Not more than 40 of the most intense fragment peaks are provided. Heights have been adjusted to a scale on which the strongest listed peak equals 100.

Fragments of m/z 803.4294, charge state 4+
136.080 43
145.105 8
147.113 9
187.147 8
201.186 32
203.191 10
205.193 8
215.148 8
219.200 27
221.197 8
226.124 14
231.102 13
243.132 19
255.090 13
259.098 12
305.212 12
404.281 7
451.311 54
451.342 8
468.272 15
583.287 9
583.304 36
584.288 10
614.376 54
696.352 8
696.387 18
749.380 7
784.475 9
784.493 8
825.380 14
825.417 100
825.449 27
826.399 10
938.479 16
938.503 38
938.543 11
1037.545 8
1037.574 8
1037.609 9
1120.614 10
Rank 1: (itraq8)-YDLEIVTEIYPQNNTSLEGLYK(itraq8) [90%]
Mods: an iTRAQ 8-plex tag on the N-terminus and an iTRAQ 8-plex tag on K22; Elemental formula: C132[13C]14H228N32[15N]2O46; Calculated monoisotopic mass: 3209.6957 Da; Precursor mass error: -2.3 ppm; Bonds covered: 9 of 21; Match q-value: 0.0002
Peak labels: 243.132 int(LE), 305.212 cleaved tag, 451.311 y_1, 468.272 b_1, 583.304 b_2, 614.376 y_2, 696.387 b_3, 784.493 y_4, 825.417 b_4, 825.449 y_12-H2O 2+, 938.503 b_5, 1037.574 b_6, 1120.614 b_7-H2O

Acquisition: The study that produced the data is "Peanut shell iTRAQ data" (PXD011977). Origin (species): Arachis hypogaea. Digestion was done with trypsin. Run on TripleTOF 5600.